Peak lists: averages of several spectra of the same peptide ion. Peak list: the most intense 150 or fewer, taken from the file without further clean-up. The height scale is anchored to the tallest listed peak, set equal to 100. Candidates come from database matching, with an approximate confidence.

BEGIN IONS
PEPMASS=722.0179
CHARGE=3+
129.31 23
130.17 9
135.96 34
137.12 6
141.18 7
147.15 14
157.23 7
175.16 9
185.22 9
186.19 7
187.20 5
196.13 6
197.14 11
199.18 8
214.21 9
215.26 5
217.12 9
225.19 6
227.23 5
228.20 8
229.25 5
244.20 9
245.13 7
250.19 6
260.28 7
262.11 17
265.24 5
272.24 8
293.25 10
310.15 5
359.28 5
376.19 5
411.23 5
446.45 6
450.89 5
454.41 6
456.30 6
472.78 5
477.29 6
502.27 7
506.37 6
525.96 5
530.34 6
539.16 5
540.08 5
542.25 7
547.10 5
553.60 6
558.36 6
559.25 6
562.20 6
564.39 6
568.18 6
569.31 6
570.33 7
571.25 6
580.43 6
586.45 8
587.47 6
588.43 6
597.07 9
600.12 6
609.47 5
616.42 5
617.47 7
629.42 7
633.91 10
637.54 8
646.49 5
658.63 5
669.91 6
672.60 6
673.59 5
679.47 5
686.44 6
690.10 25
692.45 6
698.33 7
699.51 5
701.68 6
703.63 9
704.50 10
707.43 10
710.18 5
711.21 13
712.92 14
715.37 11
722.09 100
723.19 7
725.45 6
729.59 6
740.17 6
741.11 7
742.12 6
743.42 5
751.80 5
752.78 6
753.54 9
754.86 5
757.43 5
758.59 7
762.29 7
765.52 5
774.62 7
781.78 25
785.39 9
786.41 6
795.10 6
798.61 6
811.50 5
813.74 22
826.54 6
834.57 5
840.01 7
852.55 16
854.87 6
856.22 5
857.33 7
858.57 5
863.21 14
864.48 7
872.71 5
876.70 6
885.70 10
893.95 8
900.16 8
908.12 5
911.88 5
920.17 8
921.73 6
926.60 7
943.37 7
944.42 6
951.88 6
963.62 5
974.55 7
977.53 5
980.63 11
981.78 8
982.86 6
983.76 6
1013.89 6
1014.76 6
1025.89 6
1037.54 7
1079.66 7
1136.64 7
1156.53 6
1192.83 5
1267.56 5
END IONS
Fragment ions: immonium Y = 135.96, y1 = 147.15, y2 = 244.20, b2 = 262.11, b3 = 376.19, b4 = 539.16, y4 = 586.45, y9 2+ or y15 3+ = 597.07, y12 2+ = 711.21, y5 = 715.37, y14 2+ = 813.74, y6 = 852.55, y7 = 980.63, y7 M+1 = 981.78, y8 = 1079.66
Best candidate: FNNYGM(ox)ASALVQHEWRPK - secure
Mods: oxidation on M6; Molecular formula: C97H142N28O27S; Cleavages seen: 11 of 17; Species: Zea mays

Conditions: The material is from Zea mays. Method used for fragmentation: HCD. Fragment m/z values are accurate only to about 0.5.